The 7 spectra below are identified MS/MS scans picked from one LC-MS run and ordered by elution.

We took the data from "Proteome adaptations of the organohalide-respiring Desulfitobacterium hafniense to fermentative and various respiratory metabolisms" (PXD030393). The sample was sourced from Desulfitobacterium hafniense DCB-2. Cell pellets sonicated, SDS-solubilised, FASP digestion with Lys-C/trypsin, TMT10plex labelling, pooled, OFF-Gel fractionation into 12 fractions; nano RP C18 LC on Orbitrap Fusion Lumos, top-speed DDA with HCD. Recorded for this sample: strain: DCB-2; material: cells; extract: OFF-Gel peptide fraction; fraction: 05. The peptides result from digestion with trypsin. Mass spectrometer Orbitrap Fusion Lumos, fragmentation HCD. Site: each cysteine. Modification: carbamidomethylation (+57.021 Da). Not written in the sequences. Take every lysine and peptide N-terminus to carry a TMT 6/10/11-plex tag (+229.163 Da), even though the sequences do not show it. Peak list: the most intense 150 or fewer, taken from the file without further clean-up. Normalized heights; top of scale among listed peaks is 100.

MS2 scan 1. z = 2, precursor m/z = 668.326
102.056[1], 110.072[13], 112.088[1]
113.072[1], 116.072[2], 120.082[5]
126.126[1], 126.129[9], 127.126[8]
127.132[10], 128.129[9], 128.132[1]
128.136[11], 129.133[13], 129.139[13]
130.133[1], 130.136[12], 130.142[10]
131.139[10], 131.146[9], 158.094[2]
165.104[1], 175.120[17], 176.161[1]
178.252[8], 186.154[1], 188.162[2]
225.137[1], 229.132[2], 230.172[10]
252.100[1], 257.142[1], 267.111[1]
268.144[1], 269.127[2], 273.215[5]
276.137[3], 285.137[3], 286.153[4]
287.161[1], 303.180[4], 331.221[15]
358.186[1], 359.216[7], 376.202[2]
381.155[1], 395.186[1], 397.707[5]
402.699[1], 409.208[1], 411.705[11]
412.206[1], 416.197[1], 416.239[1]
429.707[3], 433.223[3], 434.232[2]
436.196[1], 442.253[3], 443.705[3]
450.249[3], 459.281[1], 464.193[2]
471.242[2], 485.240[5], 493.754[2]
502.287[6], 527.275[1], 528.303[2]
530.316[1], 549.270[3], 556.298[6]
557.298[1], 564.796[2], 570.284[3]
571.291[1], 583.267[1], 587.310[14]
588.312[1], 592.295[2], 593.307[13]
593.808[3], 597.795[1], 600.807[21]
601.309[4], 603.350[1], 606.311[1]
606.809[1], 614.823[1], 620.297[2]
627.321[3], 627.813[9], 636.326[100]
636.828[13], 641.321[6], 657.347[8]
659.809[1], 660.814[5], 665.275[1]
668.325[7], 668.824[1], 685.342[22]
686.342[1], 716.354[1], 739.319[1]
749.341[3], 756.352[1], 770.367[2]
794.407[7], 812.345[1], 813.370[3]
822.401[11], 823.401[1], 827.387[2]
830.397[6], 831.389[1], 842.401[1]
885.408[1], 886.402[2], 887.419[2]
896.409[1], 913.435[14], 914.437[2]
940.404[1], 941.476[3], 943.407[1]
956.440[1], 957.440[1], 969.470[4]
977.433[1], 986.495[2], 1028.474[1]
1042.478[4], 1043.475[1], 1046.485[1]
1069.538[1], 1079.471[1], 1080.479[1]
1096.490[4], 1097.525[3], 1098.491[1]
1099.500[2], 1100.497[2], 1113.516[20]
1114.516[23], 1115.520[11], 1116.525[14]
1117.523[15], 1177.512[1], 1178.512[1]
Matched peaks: 102.056 is immonium E, 110.072 is immonium H, 112.088 is immonium R-NH3, 120.082 is immonium F, 126.126 is reporter ion, 126.129 is reporter ion, 127.126 is reporter ion, 127.132 is reporter ion, 128.129 is reporter ion, 128.132 is reporter ion, 128.136 is reporter ion, 129.133 is reporter ion, 129.139 is reporter ion, 130.133 is reporter ion, 130.136 is reporter ion, 130.142 is reporter ion, 131.139 is reporter ion, 131.146 is reporter ion, 158.094 is y1-NH3, 175.120 is y1, 230.172 is whole tag, 286.153 is y2-NH3, 303.180 is y2, 331.221 is a1, 359.216 is b1, 381.155 is NEH internal, 433.223 is y3-NH3, 442.253 is b2-CH4SO, 443.705 is b5++, 450.249 is y3, 556.298 is b3-CH4SO, 557.298 is b3-CH4SO 13C, 570.284 is y4-NH3, 571.291 is y4-NH3 13C, 587.310 is y4, 588.312 is y4 13C, 592.295 is a3, 620.297 is b3, 636.326 is precursor-CH4SO++, 636.828 is precursor-CH4SO++ 13C, 659.809 is precursor-NH3++, 668.325 is precursor++, 668.824 is precursor++ 13C, 685.342 is b4-CH4SO, 686.342 is b4-CH4SO 13C, 716.354 is y5, 749.341 is b4, 813.370 is y6-NH3, 822.401 is b5-CH4SO, 823.401 is b5-CH4SO 13C, 830.397 is y6, 886.402 is b5, 913.435 is y7-CH4SO, 914.437 is y7-CH4SO 13C, 969.470 is b6-CH4SO, 977.433 is y7, 1097.525 is b7-CH4SO
Candidate: EM[+15.9949]NEHFQR
Probability: 99%
Lower-ranked matches: none

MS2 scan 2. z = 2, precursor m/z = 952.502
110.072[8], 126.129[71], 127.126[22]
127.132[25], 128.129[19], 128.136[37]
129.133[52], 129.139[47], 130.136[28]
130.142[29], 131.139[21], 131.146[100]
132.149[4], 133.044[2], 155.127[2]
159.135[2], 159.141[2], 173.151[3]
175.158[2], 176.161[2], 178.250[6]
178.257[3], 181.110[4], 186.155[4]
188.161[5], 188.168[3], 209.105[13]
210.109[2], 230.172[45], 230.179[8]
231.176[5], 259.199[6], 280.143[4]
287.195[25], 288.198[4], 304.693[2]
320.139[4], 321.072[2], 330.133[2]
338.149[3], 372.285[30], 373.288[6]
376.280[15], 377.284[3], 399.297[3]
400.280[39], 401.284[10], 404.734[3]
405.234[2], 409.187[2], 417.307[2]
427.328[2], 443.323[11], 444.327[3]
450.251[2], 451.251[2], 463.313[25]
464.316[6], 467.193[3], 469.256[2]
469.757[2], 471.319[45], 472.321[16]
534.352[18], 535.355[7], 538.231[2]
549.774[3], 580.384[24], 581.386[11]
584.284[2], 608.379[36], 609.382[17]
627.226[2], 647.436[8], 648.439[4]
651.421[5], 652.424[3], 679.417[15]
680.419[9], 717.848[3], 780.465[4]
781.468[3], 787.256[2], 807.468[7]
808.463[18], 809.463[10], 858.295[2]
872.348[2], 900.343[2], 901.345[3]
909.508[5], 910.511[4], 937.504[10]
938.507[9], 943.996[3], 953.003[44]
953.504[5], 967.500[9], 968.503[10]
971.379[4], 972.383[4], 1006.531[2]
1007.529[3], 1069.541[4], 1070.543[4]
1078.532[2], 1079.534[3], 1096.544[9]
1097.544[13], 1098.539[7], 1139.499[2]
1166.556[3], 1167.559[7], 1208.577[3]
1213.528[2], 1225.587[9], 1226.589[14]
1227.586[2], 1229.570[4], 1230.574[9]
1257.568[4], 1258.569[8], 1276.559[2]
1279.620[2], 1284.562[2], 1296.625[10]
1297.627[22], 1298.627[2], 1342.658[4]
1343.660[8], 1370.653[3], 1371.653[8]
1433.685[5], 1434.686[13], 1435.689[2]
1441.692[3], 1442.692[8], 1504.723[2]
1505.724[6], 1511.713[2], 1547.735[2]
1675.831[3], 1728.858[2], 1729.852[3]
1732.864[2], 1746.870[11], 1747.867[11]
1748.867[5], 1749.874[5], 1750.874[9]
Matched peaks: 110.072 is immonium H, 126.129 is reporter ion, 127.126 is reporter ion, 127.132 is reporter ion, 128.129 is reporter ion, 128.136 is reporter ion, 129.133 is reporter ion, 129.139 is reporter ion, 130.136 is reporter ion, 130.142 is reporter ion, 131.139 is reporter ion, 131.146 is reporter ion, 132.149 is reporter ion 13C, 133.044 is immonium C(cam), 181.110 is AH-CO internal, 209.105 is AH internal, 210.109 is AH internal 13C, 230.172 is whole tag, 231.176 is whole tag 13C, 259.199 is a1, 280.143 is AHA internal, 287.195 is b1, 288.198 is b1 13C, 320.139 is HAE-H2O internal, 321.072 is CC internal, 330.133 is AEE internal, 338.149 is HAE internal, 372.285 is a2, 373.288 is a2 13C, 376.280 is y1, 377.284 is y1 13C, 400.280 is b2, 401.284 is b2 13C, 404.734 is b6++, 405.234 is b6++ 13C, 409.187 is AHAE internal, 443.323 is a3, 444.327 is a3 13C, 463.313 is y2, 464.316 is y2 13C, 467.193 is HAEE internal, 469.256 is b7++, 469.757 is b7++ 13C, 471.319 is b3, 472.321 is b3 13C, 534.352 is y3, 535.355 is y3 13C, 580.384 is a4, 581.386 is a4 13C, 608.379 is b4, 609.382 is b4 13C, 647.436 is y4, 648.439 is y4 13C, 651.421 is a5, 652.424 is a5 13C, 679.417 is b5, 680.419 is b5 13C, 780.465 is a6, 781.468 is a6 13C, 807.468 is y5, 808.463 is b6, 809.463 is b6 13C, 909.508 is a7, 910.511 is a7 13C, 937.504 is b7, 938.507 is b7 13C, 943.996 is precursor-NH3++, 967.500 is y6, 968.503 is y6 13C, 1069.541 is a8, 1070.543 is a8 13C, 1078.532 is y7-H2O, 1079.534 is b8-H2O, 1096.544 is y7, 1097.544 is b8, 1098.539 is b8 13C, 1225.587 is y8, 1229.570 is a9, 1257.568 is b9, 1296.625 is y9, 1342.658 is a10, 1370.653 is b10, 1433.685 is y10, 1441.692 is b11, 1504.723 is y11
Candidate: GIAHAEECCLASK
Probability: 99%
Lower-ranked matches: none

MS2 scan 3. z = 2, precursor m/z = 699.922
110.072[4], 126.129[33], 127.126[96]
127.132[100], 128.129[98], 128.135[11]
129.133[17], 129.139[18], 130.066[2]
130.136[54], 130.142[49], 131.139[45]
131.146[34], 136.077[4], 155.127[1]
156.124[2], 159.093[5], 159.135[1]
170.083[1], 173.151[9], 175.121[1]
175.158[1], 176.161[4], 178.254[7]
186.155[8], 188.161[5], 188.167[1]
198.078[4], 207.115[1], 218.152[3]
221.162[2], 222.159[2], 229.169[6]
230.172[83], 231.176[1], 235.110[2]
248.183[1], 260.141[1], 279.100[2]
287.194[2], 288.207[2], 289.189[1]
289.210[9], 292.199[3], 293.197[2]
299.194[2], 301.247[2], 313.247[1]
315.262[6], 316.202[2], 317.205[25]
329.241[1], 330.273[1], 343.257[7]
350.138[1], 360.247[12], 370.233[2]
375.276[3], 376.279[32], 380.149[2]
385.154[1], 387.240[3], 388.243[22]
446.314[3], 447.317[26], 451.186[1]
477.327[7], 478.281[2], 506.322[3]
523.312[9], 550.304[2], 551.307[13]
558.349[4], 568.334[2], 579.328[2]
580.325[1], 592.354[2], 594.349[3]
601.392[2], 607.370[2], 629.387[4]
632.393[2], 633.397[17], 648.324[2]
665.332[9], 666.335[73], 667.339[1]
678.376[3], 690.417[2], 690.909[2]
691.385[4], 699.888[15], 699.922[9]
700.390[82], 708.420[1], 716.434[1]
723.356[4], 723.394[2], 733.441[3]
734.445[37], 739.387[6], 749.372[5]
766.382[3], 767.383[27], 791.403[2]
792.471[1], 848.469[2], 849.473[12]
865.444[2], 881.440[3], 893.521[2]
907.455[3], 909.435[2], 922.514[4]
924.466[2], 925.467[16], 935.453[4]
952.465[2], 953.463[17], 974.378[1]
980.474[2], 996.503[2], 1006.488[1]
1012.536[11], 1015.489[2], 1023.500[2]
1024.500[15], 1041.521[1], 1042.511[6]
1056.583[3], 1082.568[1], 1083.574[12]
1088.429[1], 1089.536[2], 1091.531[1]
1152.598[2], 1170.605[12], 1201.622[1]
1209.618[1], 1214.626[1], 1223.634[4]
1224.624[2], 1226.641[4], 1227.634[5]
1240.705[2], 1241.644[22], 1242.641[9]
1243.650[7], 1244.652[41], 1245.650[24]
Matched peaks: 126.129 is reporter ion, 127.126 is reporter ion, 127.132 is reporter ion, 128.129 is reporter ion, 128.135 is reporter ion, 129.133 is reporter ion, 129.139 is reporter ion, 130.136 is reporter ion, 130.142 is reporter ion, 131.139 is reporter ion, 131.146 is reporter ion, 136.077 is immonium Y, 230.172 is whole tag, 231.176 is whole tag 13C, 315.262 is a1, 343.257 is b1, 376.279 is y1, 477.327 is y2, 506.322 is b2, 592.354 is y3, 607.370 is b3, 690.909 is precursor-H2O++, 699.922 is precursor++, 708.420 is b4, 792.471 is y5, 893.521 is y6, 922.514 is b6, 1056.583 is y7
Candidate: IYTTVDTK
Probability: 90%
Lower-ranked matches: none
Probable co-eluting peptide: SAYDTWAK, charge 2, m/z 700.39; its peaks: 388.243 is b2, 447.317 is y2, 551.307 is b3, 633.397 is y3, 666.335 is b4, 734.445 is y4, 767.383 is b5, 849.473 is y5, 953.463 is b6, 1012.536 is y6, 1024.500 is b7, 1083.574 is y7

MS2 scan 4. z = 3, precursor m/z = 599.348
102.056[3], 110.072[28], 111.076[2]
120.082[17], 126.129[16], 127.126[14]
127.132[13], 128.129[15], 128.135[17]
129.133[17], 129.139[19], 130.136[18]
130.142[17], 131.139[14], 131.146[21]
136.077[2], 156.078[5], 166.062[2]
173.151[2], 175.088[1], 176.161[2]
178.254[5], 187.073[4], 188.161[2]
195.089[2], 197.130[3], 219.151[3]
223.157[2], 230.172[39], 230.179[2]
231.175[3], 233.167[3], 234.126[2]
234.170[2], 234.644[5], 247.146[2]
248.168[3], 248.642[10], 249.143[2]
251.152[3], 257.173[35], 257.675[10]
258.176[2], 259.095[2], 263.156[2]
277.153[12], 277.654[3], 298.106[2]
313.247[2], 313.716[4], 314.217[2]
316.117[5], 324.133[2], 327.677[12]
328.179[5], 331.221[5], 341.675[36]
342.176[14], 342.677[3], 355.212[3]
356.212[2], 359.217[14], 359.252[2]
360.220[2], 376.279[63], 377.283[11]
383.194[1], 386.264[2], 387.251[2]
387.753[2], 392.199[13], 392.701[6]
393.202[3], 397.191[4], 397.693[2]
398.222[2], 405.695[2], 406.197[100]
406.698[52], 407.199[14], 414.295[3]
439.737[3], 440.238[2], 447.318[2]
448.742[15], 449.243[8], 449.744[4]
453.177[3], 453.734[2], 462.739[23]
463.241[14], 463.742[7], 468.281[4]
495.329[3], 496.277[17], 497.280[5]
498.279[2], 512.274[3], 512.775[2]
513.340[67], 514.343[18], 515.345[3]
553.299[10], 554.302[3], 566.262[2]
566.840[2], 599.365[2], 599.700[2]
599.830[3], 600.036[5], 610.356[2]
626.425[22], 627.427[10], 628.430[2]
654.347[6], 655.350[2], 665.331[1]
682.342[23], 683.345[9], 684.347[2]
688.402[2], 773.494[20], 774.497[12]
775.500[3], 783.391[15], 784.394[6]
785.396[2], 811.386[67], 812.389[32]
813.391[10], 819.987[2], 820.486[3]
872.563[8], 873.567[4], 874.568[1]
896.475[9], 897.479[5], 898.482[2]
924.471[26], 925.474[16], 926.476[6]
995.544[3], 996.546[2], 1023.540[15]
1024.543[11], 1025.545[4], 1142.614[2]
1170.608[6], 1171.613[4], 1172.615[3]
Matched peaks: 102.056 is immonium E, 110.072 is immonium H, 111.076 is immonium H 13C, 120.082 is immonium F, 126.129 is reporter ion, 127.126 is reporter ion, 127.132 is reporter ion, 128.129 is reporter ion, 128.135 is reporter ion, 129.133 is reporter ion, 129.139 is reporter ion, 130.136 is reporter ion, 130.142 is reporter ion, 131.139 is reporter ion, 131.146 is reporter ion, 187.073 is GE internal, 195.089 is HG internal, 219.151 is VF-CO internal, 223.157 is LH-CO internal, 230.172 is whole tag, 231.175 is whole tag 13C, 247.146 is VF internal, 248.642 is b2++, 249.143 is b2++ 13C, 251.152 is LH internal, 257.173 is y2++, 257.675 is y2++ 13C, 258.176 is y2++ 13C2, 259.095 is EE internal, 277.153 is b3++, 277.654 is b3++ 13C, 298.106 is GEE-H2O internal, 313.716 is y3++, 314.217 is y3++ 13C, 316.117 is GEE internal, 324.133 is HGE internal, 331.221 is a1, 341.675 is b4++, 342.176 is b4++ 13C, 342.677 is b4++ 13C2, 359.217 is b1, 359.252 is y1-NH3, 360.220 is b1 13C, 376.279 is y1, 377.283 is y1 13C, 387.251 is y4++, 387.753 is y4++ 13C, 397.191 is b5-H2O++, 397.693 is b5-H2O++ 13C, 398.222 is FLH internal, 406.197 is b5++, 406.698 is b5++ 13C, 407.199 is b5++ 13C2, 453.177 is HGEE internal, 453.734 is b6-H2O++, 462.739 is b6++, 463.241 is b6++ 13C, 463.742 is b6++ 13C2, 468.281 is a2, 495.329 is y2-H2O, 496.277 is b2, 497.280 is b2 13C, 498.279 is b2 13C2, 512.274 is b7++, 512.775 is b7++ 13C, 513.340 is y2, 514.343 is y2 13C, 515.345 is y2 13C2, 553.299 is b3, 554.302 is b3 13C, 626.425 is y3, 627.427 is y3 13C, 628.430 is y3 13C2, 654.347 is a4, 655.350 is a4 13C, 682.342 is b4, 683.345 is b4 13C, 684.347 is b4 13C2, 773.494 is y4, 774.497 is y4 13C, 775.500 is y4 13C2, 783.391 is a5, 784.394 is a5 13C, 785.396 is a5 13C2, 811.386 is b5, 812.389 is b5 13C, 813.391 is b5 13C2, 872.563 is y5, 873.567 is y5 13C, 874.568 is y5 13C2, 896.475 is a6, 897.479 is a6 13C, 898.482 is a6 13C2, 924.471 is b6, 925.474 is b6 13C, 926.476 is b6 13C2, 995.544 is a7, 996.546 is a7 13C, 1023.540 is b7, 1024.543 is b7 13C, 1025.545 is b7 13C2, 1142.614 is a8, 1170.608 is b8, 1171.613 is b8 13C, 1172.615 is b8 13C2
Candidate: EHGEEIVFLHK
Probability: 99%
Lower-ranked matches: none

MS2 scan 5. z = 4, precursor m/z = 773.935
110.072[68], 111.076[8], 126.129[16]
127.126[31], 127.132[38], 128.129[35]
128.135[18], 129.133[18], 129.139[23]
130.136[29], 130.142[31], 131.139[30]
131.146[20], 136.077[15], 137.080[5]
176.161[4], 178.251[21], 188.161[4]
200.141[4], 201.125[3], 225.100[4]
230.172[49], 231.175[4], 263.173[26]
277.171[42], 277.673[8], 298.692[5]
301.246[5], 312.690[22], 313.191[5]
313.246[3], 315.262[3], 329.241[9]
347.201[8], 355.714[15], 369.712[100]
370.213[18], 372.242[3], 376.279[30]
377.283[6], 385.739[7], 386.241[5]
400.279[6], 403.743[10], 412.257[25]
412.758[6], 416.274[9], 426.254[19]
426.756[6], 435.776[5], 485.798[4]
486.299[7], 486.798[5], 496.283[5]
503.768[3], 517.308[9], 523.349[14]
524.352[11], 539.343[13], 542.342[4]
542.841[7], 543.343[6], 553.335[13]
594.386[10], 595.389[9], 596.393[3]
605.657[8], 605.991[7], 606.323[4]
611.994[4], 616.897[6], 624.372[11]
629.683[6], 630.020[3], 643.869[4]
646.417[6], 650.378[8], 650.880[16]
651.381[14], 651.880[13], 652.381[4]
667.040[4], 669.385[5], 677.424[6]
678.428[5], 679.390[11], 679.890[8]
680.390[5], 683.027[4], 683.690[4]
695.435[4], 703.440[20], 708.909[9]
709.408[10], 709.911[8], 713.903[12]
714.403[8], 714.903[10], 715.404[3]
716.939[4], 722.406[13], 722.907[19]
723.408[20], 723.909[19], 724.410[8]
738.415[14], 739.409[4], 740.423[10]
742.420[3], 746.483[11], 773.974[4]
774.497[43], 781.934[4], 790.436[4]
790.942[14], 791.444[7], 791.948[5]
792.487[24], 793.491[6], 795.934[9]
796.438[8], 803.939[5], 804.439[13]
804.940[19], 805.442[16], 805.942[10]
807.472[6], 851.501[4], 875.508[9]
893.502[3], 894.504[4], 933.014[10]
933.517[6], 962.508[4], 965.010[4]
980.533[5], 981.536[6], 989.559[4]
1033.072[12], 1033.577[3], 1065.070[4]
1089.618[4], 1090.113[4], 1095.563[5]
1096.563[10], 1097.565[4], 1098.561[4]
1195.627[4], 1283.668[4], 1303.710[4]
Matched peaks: 110.072 is immonium H, 111.076 is immonium H 13C, 126.129 is reporter ion, 127.126 is reporter ion, 127.132 is reporter ion, 128.129 is reporter ion, 128.135 is reporter ion, 129.133 is reporter ion, 129.139 is reporter ion, 130.136 is reporter ion, 130.142 is reporter ion, 131.139 is reporter ion, 131.146 is reporter ion, 136.077 is immonium Y, 201.125 is LS internal, 225.100 is SH internal, 230.172 is whole tag, 231.175 is whole tag 13C, 277.171 is b3++, 277.673 is b3++ 13C, 301.246 is a1, 312.690 is b4++, 313.191 is b4++ 13C, 329.241 is b1, 369.712 is b5++, 370.213 is b5++ 13C, 376.279 is y1, 377.283 is y1 13C, 412.257 is ANIL internal, 416.274 is b2, 426.254 is b6++, 426.756 is b6++ 13C, 517.308 is b8-H2O++, 539.343 is y2, 553.335 is b3, 624.372 is b4, 677.424 is y4-H2O, 678.428 is y4-H2O 13C, 695.435 is y4, 738.415 is b5, 740.423 is y9-NH3++, 792.487 is y5, 793.491 is y5 13C, 804.940 is y10-NH3++, 805.442 is y10-NH3++ 13C, 805.942 is y10-NH3++ 13C2, 851.501 is b6, 933.014 is y13-CH4SO++, 933.517 is y13-CH4SO++ 13C, 965.010 is y13++, 1033.072 is y15-CH4SO++, 1033.577 is y15-CH4SO++ 13C, 1065.070 is y15++
Candidate: VSHANILSIDTSEAEKM[+15.9949]PGVYK
Probability: 99%
Lower-ranked matches: none

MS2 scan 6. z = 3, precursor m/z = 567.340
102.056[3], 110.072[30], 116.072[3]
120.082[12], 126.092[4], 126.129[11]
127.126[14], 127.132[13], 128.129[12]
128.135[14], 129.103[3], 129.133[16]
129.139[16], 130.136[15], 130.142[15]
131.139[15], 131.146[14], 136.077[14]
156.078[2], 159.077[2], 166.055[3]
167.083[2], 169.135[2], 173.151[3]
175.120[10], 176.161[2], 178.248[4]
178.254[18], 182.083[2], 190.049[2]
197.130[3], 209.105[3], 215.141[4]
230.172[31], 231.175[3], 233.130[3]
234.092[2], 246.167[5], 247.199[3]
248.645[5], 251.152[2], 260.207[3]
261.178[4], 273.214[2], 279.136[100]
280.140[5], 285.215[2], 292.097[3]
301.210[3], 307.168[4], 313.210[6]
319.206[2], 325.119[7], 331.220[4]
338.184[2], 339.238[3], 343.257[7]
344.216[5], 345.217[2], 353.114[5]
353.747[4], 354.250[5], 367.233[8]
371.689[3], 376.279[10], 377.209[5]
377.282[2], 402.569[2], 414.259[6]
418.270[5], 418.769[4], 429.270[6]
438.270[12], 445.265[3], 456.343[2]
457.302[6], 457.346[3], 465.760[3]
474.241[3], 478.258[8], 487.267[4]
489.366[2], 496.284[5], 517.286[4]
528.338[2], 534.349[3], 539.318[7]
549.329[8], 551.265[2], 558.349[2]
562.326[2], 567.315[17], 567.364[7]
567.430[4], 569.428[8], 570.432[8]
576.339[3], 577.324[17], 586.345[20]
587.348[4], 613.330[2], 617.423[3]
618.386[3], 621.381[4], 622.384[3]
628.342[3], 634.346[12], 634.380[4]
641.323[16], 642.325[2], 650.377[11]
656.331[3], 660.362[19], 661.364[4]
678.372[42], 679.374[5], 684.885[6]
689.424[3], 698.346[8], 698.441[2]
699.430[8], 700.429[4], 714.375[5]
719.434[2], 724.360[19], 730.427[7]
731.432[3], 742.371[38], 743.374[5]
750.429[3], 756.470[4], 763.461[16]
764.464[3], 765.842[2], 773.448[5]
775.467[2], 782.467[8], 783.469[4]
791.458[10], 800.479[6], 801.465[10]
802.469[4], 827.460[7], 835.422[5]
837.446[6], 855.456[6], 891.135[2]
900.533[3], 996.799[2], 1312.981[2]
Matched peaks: 102.056 is immonium E, 126.129 is reporter ion, 127.126 is reporter ion, 127.132 is reporter ion, 128.129 is reporter ion, 128.135 is reporter ion, 129.133 is reporter ion, 129.139 is reporter ion, 130.136 is reporter ion, 130.142 is reporter ion, 131.139 is reporter ion, 131.146 is reporter ion, 175.120 is y1, 230.172 is whole tag, 231.175 is whole tag 13C, 344.216 is b1, 345.217 is b1 13C, 457.302 is b2, 549.329 is y11-NH3++, 558.349 is a3, 586.345 is b3, 587.348 is b3 13C, 699.430 is b4, 700.429 is b4 13C, 730.427 is y7, 731.432 is y7 13C, 782.467 is b5-H2O, 783.469 is b5-H2O 13C, 800.479 is b5, 801.465 is y8, 802.469 is y8 13C, 900.533 is y9
Candidate: NIEITVAGTAQVVR
Probability: 90%
Lower-ranked matches: none
Probable co-eluting peptide: IILHELESSAK, charge 3, m/z 566.68; its peaks: 376.279 is y1, 456.343 is b2, 534.349 is y3, 569.428 is b3, 621.381 is y4, 750.429 is y5

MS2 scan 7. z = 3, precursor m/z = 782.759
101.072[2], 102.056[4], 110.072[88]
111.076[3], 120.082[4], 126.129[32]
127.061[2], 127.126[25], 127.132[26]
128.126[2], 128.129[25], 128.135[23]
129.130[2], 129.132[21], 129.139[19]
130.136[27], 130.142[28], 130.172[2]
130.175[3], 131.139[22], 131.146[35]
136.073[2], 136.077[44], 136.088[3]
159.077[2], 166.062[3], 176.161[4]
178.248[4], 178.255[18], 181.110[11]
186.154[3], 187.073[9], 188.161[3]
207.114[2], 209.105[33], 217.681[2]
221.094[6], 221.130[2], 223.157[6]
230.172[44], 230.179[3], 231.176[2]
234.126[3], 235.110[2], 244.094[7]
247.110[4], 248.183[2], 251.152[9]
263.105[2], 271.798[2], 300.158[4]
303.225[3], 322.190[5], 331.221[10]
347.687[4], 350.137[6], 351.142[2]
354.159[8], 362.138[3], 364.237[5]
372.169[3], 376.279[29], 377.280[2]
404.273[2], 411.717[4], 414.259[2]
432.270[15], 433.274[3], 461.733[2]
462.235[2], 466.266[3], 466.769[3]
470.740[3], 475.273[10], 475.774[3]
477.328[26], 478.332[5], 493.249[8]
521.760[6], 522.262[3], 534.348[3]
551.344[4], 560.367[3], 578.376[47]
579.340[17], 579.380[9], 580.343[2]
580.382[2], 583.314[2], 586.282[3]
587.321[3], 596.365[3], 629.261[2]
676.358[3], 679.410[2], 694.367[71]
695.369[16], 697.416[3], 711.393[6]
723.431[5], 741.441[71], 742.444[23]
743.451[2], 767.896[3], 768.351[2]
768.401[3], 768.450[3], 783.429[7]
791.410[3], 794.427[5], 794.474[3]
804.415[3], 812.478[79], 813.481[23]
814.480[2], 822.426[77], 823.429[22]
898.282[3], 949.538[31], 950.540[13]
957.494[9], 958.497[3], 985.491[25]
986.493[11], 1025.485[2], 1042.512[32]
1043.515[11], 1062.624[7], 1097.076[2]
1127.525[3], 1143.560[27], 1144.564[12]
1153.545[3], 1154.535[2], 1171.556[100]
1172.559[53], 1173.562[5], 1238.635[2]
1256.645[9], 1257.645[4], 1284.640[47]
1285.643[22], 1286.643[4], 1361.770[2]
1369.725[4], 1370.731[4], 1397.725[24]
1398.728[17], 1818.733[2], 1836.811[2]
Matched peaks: 101.072 is immonium Q, 102.056 is immonium E, 110.072 is immonium H, 111.076 is immonium H 13C, 120.082 is immonium F, 126.129 is reporter ion, 127.126 is reporter ion, 127.132 is reporter ion, 128.126 is reporter ion, 128.129 is reporter ion, 128.135 is reporter ion, 129.130 is reporter ion, 129.132 is reporter ion, 129.139 is reporter ion, 130.136 is reporter ion, 130.142 is reporter ion, 131.139 is reporter ion, 131.146 is reporter ion, 136.077 is immonium Y, 159.077 is GE-CO internal, 181.110 is HA-CO internal, 187.073 is GE internal, 207.114 is AY-CO internal, 209.105 is HA internal, 221.094 is YG internal, 223.157 is LH-CO internal, 230.172 is whole tag, 231.176 is whole tag 13C, 235.110 is AY internal, 244.094 is DQ internal, 251.152 is LH internal, 263.105 is FD internal, 300.158 is GEL internal, 303.225 is a1, 322.190 is LHA internal, 331.221 is b1, 350.137 is YGE internal, 351.142 is YGE internal 13C, 364.237 is LLH internal, 372.169 is HAY internal, 376.279 is y1, 377.280 is y1 13C, 404.273 is a2, 414.259 is b2-H2O, 432.270 is b2, 433.274 is b2 13C, 466.266 is y6-H2O++, 466.769 is y6-H2O++ 13C, 475.273 is y6++, 475.774 is y6++ 13C, 477.328 is y2, 478.332 is y2 13C, 551.344 is a3, 560.367 is y3-H2O, 578.376 is y3, 579.340 is b3, 579.380 is y3 13C, 580.343 is b3 13C, 580.382 is y3 13C2, 676.358 is b4-H2O, 694.367 is b4, 695.369 is b4 13C, 723.431 is y4-H2O, 741.441 is y4, 742.444 is y4 13C, 743.451 is y4 13C2, 767.896 is b11++, 768.401 is b11++ 13C, 794.427 is a5, 794.474 is y5-H2O, 804.415 is b5-H2O, 812.478 is y5, 813.481 is y5 13C, 814.480 is y5 13C2, 822.426 is b5, 823.429 is b5 13C, 949.538 is y6, 950.540 is y6 13C, 957.494 is a6, 958.497 is a6 13C, 985.491 is b6, 986.493 is b6 13C, 1025.485 is b7-NH3, 1042.512 is b7, 1043.515 is b7 13C, 1062.624 is y7, 1143.560 is a8, 1144.564 is a8 13C, 1153.545 is b8-H2O, 1171.556 is b8, 1172.559 is b8 13C, 1173.562 is b8 13C2, 1256.645 is a9, 1257.645 is a9 13C, 1284.640 is b9, 1285.643 is b9 13C, 1286.643 is b9 13C2, 1361.770 is y10, 1369.725 is a10, 1370.731 is a10 13C, 1397.725 is b10, 1398.728 is b10 13C
Candidate: TTFDQYGELLHAYTTK
Probability: 99%
Lower-ranked matches: none